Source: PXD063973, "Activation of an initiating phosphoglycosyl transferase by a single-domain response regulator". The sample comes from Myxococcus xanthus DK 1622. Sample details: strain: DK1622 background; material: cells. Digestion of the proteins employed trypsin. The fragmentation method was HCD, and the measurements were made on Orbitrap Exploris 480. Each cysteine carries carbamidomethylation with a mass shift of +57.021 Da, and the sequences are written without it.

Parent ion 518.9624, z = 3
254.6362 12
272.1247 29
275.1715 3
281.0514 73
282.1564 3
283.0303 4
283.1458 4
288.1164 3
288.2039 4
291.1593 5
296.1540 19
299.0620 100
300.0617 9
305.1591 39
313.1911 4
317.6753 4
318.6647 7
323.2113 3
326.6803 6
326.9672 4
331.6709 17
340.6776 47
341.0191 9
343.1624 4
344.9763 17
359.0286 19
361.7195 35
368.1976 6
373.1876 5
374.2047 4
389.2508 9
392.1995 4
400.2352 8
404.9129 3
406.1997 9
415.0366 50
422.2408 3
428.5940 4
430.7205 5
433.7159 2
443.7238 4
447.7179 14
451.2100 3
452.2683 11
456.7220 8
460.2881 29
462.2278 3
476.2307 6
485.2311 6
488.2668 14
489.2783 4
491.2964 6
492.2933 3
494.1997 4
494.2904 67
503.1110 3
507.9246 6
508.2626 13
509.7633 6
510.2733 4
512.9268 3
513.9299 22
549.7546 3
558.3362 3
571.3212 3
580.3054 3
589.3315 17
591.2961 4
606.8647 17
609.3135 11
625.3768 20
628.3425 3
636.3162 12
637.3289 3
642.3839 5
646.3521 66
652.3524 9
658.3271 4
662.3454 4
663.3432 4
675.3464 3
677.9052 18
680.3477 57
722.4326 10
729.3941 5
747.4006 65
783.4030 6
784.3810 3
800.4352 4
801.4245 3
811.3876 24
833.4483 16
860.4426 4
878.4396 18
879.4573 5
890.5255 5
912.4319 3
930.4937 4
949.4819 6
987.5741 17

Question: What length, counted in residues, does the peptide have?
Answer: 15 residues.

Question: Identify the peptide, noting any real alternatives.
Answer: AEAAPKPPAPPKPQR
Confidence: 99%
Also possible: nothing close

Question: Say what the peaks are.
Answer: [(494.29, "y9++"), (361.72, "y6++"), (272.12, "b3"), (625.38, "y5"), (677.91, "y13++"), (606.86, "y11++"), (987.57, "y9"), (833.45, "b9"), (452.27, "y13+++"), (722.43, "y6"), (400.24, "y3"), (491.30, "int PKPPA"), (642.38, "y12++"), (890.53, "y8"), (313.19, "y5++"), (343.16, "b4"), (930.49, "b10"), (428.59, "y12+++"), (558.34, "y10++")]
Probable second peptide in the scan: VRHDTAMTGEATLR/3 at m/z 519.93, with y2 288.20, y3 389.25, y4 460.29, b4 508.26, y5 589.33, b5 609.31, y6 646.35, b6 680.35, y7 747.40, b7 811.39, y8 878.44, b8 912.43, y9 949.48